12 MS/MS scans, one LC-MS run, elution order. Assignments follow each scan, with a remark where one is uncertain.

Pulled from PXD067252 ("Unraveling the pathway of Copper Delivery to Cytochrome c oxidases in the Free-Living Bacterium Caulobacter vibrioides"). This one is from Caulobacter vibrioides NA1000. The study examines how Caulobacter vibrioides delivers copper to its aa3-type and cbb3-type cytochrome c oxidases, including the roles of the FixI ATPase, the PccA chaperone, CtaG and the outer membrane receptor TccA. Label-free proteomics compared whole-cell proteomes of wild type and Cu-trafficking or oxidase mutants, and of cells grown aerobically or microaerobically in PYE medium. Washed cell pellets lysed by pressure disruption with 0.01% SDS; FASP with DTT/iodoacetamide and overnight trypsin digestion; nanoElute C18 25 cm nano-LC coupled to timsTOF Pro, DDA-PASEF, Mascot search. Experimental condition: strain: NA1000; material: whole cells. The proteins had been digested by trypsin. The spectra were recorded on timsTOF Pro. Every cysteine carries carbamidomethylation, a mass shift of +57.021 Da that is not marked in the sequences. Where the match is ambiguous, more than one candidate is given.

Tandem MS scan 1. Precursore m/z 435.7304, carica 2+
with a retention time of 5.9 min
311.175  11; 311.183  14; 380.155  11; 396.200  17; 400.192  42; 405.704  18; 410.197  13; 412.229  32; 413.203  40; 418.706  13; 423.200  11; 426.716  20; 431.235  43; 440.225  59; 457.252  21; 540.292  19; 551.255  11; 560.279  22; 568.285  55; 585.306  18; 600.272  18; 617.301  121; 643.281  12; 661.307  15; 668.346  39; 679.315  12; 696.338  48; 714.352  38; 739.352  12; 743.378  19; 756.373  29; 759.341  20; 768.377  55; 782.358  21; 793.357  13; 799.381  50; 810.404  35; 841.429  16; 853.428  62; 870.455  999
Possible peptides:
* ERNPAGAR	0.90
Fragment ions:
y6 585.306
b3 400.192
b5 568.285
b7 696.338
b5-NH3 551.255
b7-NH3 679.315
a5 540.292
a7 668.346
precursor 870.455

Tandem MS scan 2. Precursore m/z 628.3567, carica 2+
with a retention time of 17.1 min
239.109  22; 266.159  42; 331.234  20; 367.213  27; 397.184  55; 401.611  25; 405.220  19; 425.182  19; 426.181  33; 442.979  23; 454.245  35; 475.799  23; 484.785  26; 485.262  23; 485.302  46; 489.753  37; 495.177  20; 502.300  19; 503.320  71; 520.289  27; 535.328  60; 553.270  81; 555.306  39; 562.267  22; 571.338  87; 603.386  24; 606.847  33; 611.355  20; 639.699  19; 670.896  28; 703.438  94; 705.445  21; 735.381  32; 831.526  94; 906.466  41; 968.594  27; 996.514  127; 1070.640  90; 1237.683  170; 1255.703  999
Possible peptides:
* DATHKTVTAALK	0.99
Fragment ions:
y3 331.234
y5 503.320
y7 703.438
y8 831.526
y9 968.594
y10++ 535.328
b4 425.182
b5 553.270
b10 996.514
b11++ 555.306
y5-H2O 485.302
y9-H2O++ 475.799
b7-H2O 735.381
b10-H2O++ 489.753
a4 397.184
precursor 1255.703
internal THK 367.213

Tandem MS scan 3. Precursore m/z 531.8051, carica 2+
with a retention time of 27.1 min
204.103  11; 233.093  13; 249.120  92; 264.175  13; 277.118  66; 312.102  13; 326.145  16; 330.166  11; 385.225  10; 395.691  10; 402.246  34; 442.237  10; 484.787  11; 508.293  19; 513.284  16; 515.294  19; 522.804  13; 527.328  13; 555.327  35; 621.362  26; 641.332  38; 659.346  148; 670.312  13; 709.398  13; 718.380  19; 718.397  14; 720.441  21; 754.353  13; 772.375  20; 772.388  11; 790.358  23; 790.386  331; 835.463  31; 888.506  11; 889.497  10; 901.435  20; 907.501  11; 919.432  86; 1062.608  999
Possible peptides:
* ARDVLYLGR	0.90
Fragment ions:
y4 508.293
y5 621.362
y6 720.441
y7 835.463
b4 442.237
b5 555.327
b6 718.380
b8 888.506
b3-NH3 326.145
a5 527.328
precursor-H2O++ 522.804
precursor 1062.608

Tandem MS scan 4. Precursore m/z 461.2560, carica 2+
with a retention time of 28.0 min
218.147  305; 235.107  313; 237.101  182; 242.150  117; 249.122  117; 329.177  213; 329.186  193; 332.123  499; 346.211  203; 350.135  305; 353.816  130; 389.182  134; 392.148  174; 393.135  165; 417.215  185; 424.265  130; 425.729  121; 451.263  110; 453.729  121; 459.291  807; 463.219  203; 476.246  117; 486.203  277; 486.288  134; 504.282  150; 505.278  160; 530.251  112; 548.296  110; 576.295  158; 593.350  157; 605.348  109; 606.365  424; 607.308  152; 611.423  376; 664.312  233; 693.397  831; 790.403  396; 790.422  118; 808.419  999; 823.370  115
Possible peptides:
* IDSFIQAK	0.99
Fragment ions:
y2 218.147
y3 346.211
y4 459.291
y5 606.365
y6 693.397
y7 808.419
b4 463.219
b5 576.295
y3-NH3 329.186
y7-H2O 790.403
internal SF 235.107
internal IQ 242.150
internal DSF-H2O 332.123
internal DSF 350.135

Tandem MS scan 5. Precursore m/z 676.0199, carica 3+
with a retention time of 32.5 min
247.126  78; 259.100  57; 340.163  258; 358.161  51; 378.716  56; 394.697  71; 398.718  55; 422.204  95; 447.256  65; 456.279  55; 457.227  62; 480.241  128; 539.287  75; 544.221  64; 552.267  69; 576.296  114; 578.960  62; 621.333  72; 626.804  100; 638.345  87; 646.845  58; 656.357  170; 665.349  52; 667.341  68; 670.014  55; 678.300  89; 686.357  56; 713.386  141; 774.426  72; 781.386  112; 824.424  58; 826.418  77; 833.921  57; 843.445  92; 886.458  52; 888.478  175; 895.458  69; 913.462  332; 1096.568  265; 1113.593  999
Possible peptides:
* EAKDLVEGAPQNVVENVSK	0.90
Fragment ions:
y4 447.256
y5 576.296
y7 774.426
y8 888.478
y10 1113.593
y12++ 621.333
b6 656.357
b9 913.462
b9++ 457.227
b12++ 626.804
y7-H2O++ 378.716
y10-NH3 1096.568
b5-H2O 539.287
b6-H2O 638.345
b8-H2O 824.424
b9-H2O 895.458
b13-H2O++ 667.341
b15-H2O++ 781.386
precursor-H2O+++ 670.014
internal PQN 340.163
internal KDLV 456.279

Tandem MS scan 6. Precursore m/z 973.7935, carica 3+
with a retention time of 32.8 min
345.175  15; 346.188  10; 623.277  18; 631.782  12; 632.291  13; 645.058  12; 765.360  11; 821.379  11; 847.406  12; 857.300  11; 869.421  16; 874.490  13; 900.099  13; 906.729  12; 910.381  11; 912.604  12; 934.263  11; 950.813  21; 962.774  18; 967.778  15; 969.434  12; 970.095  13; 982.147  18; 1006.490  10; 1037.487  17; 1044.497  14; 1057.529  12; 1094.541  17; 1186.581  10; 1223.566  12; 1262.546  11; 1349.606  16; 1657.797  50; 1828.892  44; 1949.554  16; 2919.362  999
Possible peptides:
* EFQAQELKPEDKVDPQESGMASNWR	0.60
Fragment ions:
y7 821.379
y11 1262.546
y11++ 631.782
y18++ 1037.487
b14 1657.797
b17++ 1006.490
y11-NH3++ 623.277
b15-NH3++ 869.421
precursor-H2O+++ 967.778
precursor 2919.362

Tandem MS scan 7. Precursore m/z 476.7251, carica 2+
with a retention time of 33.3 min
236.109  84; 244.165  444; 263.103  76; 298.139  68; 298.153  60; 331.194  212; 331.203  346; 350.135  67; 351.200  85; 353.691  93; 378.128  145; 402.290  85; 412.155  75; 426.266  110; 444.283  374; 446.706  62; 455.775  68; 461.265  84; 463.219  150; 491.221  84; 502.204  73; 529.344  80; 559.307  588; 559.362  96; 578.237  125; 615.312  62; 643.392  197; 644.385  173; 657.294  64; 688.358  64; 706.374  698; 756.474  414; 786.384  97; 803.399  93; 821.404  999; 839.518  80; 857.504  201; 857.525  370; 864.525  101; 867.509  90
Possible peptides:
* MDFDISPK	0.99
Fragment ions:
y2 244.165
y3 331.194
y4 444.283
y5 559.307
y6 706.374
y6++ 353.691
y7 821.404
y4-H2O 426.266
y6-H2O 688.358
y7-H2O 803.399
internal DF 263.103
internal DFD 378.128
internal FDIS 463.219

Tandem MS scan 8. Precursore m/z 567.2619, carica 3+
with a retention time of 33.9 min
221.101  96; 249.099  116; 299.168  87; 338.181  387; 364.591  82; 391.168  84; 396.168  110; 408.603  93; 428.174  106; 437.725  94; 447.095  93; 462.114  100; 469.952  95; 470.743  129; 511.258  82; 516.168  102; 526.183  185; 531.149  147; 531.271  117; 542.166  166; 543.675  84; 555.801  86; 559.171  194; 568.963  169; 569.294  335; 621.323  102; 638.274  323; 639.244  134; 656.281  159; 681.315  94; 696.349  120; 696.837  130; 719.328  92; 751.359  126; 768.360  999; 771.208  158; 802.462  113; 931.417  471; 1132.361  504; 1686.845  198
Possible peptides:
* QHFGGEIYSLDDYR	0.90
Fragment ions:
y2 338.181
y5 681.315
y6 768.360
y7 931.417
b6 656.281
b2-NH3 249.099
b3-NH3 396.168
b6-H2O 638.274
b6-NH3 639.244
b7-H2O 751.359

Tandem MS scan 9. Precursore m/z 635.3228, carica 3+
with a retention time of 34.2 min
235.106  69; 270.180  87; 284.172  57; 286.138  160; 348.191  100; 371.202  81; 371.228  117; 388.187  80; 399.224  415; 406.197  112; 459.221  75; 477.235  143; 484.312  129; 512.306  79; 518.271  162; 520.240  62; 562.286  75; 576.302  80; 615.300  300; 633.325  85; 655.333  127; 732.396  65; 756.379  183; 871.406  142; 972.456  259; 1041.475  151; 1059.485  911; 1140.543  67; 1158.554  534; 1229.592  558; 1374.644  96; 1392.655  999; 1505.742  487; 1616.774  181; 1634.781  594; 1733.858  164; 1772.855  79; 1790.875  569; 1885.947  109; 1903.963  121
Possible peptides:
* LGVEIYAVSTDTHFSHK	0.99
Fragment ions:
y2 284.172
y3 371.202
y4 518.271
y5 655.333
y6 756.379
y7 871.406
y8 972.456
y9 1059.485
y10 1158.554
y11 1229.592
y11++ 615.300
y12 1392.655
y13 1505.742
y14 1634.781
y15 1733.858
y16 1790.875
b3 270.180
b4 399.224
b5 512.306
y9-H2O 1041.475
y10-H2O 1140.543
y12-H2O 1374.644
y14-H2O 1616.774
y16-H2O 1772.855
a4 371.228
a5 484.312
precursor 1903.963
internal YA 235.106
internal GVE 286.138
internal IYA 348.191
internal EIY-H2O 388.187
internal EIY 406.197
internal EIYA 477.235

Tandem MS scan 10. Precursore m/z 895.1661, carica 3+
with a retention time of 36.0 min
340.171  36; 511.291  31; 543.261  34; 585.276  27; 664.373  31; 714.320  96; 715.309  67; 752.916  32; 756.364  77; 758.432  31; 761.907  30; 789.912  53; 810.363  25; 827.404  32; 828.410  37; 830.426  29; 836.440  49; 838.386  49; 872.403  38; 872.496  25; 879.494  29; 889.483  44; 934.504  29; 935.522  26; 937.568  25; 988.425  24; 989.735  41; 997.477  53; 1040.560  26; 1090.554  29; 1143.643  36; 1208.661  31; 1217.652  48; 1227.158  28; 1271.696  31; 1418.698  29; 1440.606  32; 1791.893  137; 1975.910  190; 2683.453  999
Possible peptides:
* AAQGASHVIVVKPGESLVLLESHEGR	0.60
Fragment ions:
y5 585.276
y6 714.320
y7 827.404
y14++ 761.907
b18++ 872.496
precursor-NH3+++ 889.483
precursor 2683.453

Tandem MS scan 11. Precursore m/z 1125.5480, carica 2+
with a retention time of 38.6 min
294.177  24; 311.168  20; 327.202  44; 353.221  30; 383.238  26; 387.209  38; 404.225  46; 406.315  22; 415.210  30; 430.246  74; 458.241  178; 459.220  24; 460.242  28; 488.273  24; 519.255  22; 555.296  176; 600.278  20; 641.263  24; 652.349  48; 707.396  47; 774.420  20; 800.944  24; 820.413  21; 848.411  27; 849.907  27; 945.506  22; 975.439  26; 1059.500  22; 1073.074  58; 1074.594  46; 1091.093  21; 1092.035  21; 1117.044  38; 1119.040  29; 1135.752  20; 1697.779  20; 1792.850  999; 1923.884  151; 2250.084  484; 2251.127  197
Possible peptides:
* AALAMPPPAGLTGEGAYYDAASR	0.90
Fragment ions:
y4 404.225
y5 519.255
y17++ 848.411
y18 1792.850
y19 1923.884
b4 327.202
b5 458.241
b6 555.296
b7 652.349
a5 430.246
precursor-NH3++ 1117.044
precursor 2250.084
internal ALAM 387.209

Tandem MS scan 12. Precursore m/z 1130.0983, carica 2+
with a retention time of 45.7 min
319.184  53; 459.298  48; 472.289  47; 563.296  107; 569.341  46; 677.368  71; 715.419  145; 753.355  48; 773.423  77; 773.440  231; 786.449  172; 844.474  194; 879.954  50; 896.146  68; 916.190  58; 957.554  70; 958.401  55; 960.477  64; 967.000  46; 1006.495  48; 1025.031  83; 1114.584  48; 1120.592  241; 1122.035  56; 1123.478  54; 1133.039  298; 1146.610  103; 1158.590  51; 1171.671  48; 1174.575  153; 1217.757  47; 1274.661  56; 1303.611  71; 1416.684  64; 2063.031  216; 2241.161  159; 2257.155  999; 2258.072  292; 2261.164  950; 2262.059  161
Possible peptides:
* VVDNGTFVNNLEIAPILGMSR	0.60
Fragment ions:
y5 563.296
y7 773.440
y8 844.474
y9 957.554